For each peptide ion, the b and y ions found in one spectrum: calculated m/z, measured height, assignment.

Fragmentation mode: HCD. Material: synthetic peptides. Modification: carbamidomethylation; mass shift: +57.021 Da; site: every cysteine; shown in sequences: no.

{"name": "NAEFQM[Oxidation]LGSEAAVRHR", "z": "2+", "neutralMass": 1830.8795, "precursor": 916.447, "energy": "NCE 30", "masses": [175.119, 186.087, 312.178, 315.130, 462.198, 468.279, 548.305, 590.257, 621.822, 638.385, 685.852, 709.422, 737.292, 759.386, 823.907, 829.391, 925.496, 982.518, 1095.602, 1520.716, 1657.775], "heights": [100.0, 29.2, 31.5, 29.2, 11.2, 7.9, 10.1, 7.9, 5.6, 4.5, 6.7, 28.1, 5.6, 40.5, 9.0, 4.5, 4.5, 15.7, 7.9, 4.5, 16.9], "ion": ["y1", "b2", "y2", "b3", "b4", "y3", "y10²⁺", "b5", "y11²⁺", "y5", "y12²⁺", "y6", "b6", "y13²⁺", "y14²⁺", "b15²⁺", "y8", "y9", "y10", "b14", "b15"]}

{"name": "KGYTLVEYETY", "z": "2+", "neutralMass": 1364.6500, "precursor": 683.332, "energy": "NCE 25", "masses": [182.081, 283.129, 349.187, 396.219, 412.171, 450.235, 477.750, 542.271, 563.319, 575.235, 592.795, 662.387, 704.277, 791.430, 803.346, 954.493, 1083.536, 1184.583], "heights": [81.0, 100.0, 3.0, 1.0, 5.0, 4.0, 3.0, 8.0, 10.0, 4.0, 22.0, 33.0, 4.0, 34.0, 2.0, 25.0, 64.0, 29.0], "ion": ["y1", "y2", "b3", "b7²⁺", "y3", "b4", "b8²⁺", "b9²⁺", "b5", "y4", "b10²⁺", "b6", "y5", "b7", "y6", "b8", "b9", "b10"]}

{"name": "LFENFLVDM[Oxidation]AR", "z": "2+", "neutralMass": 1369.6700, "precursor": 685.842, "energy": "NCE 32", "masses": [175.119, 246.156, 261.160, 390.202, 393.191, 504.245, 508.218, 607.287, 651.314, 720.371, 867.439, 981.482, 1110.525, 1257.593], "heights": [14.0, 8.0, 72.0, 12.0, 25.0, 12.0, 67.0, 99.0, 14.0, 100.0, 41.0, 49.0, 55.0, 9.0], "ion": ["y1", "y2", "b2", "b3", "y3", "b4", "y4", "y5", "b5", "y6", "y7", "y8", "y9", "y10"]}

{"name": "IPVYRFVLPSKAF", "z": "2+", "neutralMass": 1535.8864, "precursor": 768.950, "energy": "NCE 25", "masses": [166.086, 211.144, 237.123, 310.213, 365.218, 438.261, 452.250, 494.803, 543.329, 549.303, 586.845, 614.348, 629.377, 650.892, 662.387, 663.882, 686.411, 712.408, 761.456, 776.445, 875.514, 988.598, 1172.683, 1227.688, 1300.778, 1326.757, 1423.810], "heights": [2.0, 7.0, 5.0, 3.0, 9.0, 2.0, 2.0, 3.0, 4.0, 46.0, 2.0, 1.0, 3.0, 41.0, 12.0, 2.0, 100.0, 36.0, 2.0, 2.0, 23.0, 65.0, 9.0, 2.0, 3.0, 2.0, 2.0], "ion": ["y1", "b2", "y2", "b3", "y3", "b7²⁺", "y4", "b8²⁺", "b9²⁺", "y5", "b10²⁺", "y10²⁺", "b5", "b11²⁺", "y6", "y11²⁺", "b12²⁺", "y12²⁺", "y7", "b6", "b7", "b8", "b10", "y10", "b11", "y11", "y12"]}

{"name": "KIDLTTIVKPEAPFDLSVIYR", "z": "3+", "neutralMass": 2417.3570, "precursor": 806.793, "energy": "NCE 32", "masses": [175.119, 242.186, 338.182, 357.213, 451.266, 470.297, 550.335, 555.303, 571.345, 590.822, 619.871, 637.367, 655.390, 672.393, 703.869, 750.451, 767.917, 785.477, 817.451, 834.964, 865.478, 873.993, 884.545, 924.517, 975.041, 984.556, 1012.546, 1031.583, 1089.096, 1109.599, 1145.638, 1180.636, 1238.735, 1406.731, 1534.826, 1633.895], "heights": [9.0, 7.7, 7.7, 15.4, 7.7, 9.0, 7.7, 29.5, 9.0, 9.0, 1.3, 26.9, 9.0, 12.8, 25.6, 44.9, 23.1, 25.6, 3.8, 6.4, 24.4, 2.6, 33.3, 6.4, 10.3, 1.3, 19.2, 7.7, 23.1, 100.0, 11.5, 26.9, 1.3, 89.8, 11.5, 3.8], "ion": ["y1", "b2", "y2", "b3", "y3", "b4", "y4", "y9²⁺", "b5", "y10²⁺", "b11²⁺", "y5", "b12²⁺", "b6", "y12²⁺", "y6", "y13²⁺", "b7", "y14²⁺", "b15²⁺", "y7", "y15²⁺", "b8", "y16²⁺", "y17²⁺", "b18²⁺", "y8", "y18²⁺", "y19²⁺", "y9", "y20²⁺", "y10", "b11", "y12", "y13", "y14"]}

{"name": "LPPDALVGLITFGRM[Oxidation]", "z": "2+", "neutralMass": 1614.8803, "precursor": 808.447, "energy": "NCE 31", "masses": [211.144, 423.224, 494.261, 526.244, 607.345, 627.292, 703.379, 706.413, 740.376, 751.905, 763.435, 853.460, 876.519, 910.482, 1009.550, 1122.634, 1193.671, 1308.698, 1405.751], "heights": [31.0, 2.0, 14.0, 4.0, 8.0, 8.0, 4.0, 10.0, 7.0, 100.0, 6.0, 4.0, 3.0, 28.0, 15.0, 5.0, 5.0, 3.0, 26.0], "ion": ["b2", "b4", "b5", "y4", "b6", "y5", "y13²⁺", "b7", "y6", "y14²⁺", "b8", "y7", "b9", "y8", "y9", "y10", "y11", "y12", "y13"]}

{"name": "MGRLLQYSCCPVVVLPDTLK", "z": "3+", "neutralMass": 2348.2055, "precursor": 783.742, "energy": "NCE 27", "masses": [147.113, 260.197, 345.170, 350.202, 361.245, 431.734, 458.254, 475.250, 476.271, 540.837, 555.265, 571.338, 573.324, 620.852, 635.280, 683.807, 686.408, 699.397, 733.341, 744.383, 782.875, 785.477, 825.915, 832.409, 862.460, 884.545, 937.478, 949.492, 983.614, 1045.515, 1080.666, 1109.523, 1240.697, 1269.554, 1400.728, 1465.675], "heights": [3.0, 2.0, 4.0, 2.0, 4.0, 8.0, 3.0, 6.0, 2.0, 34.0, 8.0, 14.0, 57.0, 15.0, 22.0, 8.0, 40.0, 27.0, 24.0, 3.0, 16.0, 81.0, 3.0, 5.0, 20.0, 89.0, 2.0, 20.0, 15.0, 5.0, 100.0, 24.0, 14.0, 44.0, 4.0, 5.0], "ion": ["y1", "y2", "b3", "b6²⁺", "y3", "b7²⁺", "b4", "b8²⁺", "y4", "y10²⁺", "b9²⁺", "b5", "y5", "y11²⁺", "b10²⁺", "b11²⁺", "y6", "b6", "b12²⁺", "y13²⁺", "b13²⁺", "y7", "y14²⁺", "b14²⁺", "b7", "y8", "b16²⁺", "b8", "y9", "b18²⁺", "y10", "b9", "y11", "b10", "y12", "b12"]}

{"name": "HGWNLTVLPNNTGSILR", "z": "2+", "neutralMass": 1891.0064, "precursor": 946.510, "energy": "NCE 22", "masses": [175.119, 195.088, 288.203, 381.167, 495.210, 545.341, 608.294, 709.342, 808.410, 849.470, 859.455, 874.474, 877.981, 921.494, 971.527, 1084.611, 1183.679, 1284.727, 1347.680, 1397.811, 1511.854, 1604.818, 1697.933, 1717.902, 1754.955], "heights": [7.0, 17.0, 2.0, 12.0, 7.0, 2.0, 26.0, 11.0, 43.0, 10.0, 2.0, 4.0, 8.0, 73.0, 100.0, 53.0, 15.0, 23.0, 1.0, 6.0, 10.0, 2.0, 12.0, 4.0, 3.0], "ion": ["y1", "b2", "y2", "b3", "b4", "y5", "b5", "b6", "b7", "y15²⁺", "b16²⁺", "y8", "y16²⁺", "b8", "y9", "y10", "y11", "y12", "b12", "y13", "y14", "b15", "y15", "b16", "y16"]}

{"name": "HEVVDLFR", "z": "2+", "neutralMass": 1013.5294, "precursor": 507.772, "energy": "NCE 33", "masses": [175.119, 267.109, 322.187, 366.177, 435.271, 465.246, 550.298, 580.273, 649.367, 693.357, 748.435, 877.478], "heights": [18.0, 65.0, 2.0, 13.0, 41.0, 3.0, 11.0, 10.0, 32.0, 6.0, 100.0, 90.0], "ion": ["y1", "b2", "y2", "b3", "y3", "b4", "y4", "b5", "y5", "b6", "y6", "y7"]}

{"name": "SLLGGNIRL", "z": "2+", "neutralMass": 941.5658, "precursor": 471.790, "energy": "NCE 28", "masses": [132.102, 201.123, 288.203, 314.207, 371.732, 401.287, 515.330, 572.352, 629.373, 742.457], "heights": [2.0, 41.0, 2.0, 4.0, 16.0, 2.0, 2.0, 14.0, 100.0, 87.0], "ion": ["y1", "b2", "y2", "b3", "y7²⁺", "y3", "y4", "y5", "y6", "y7"]}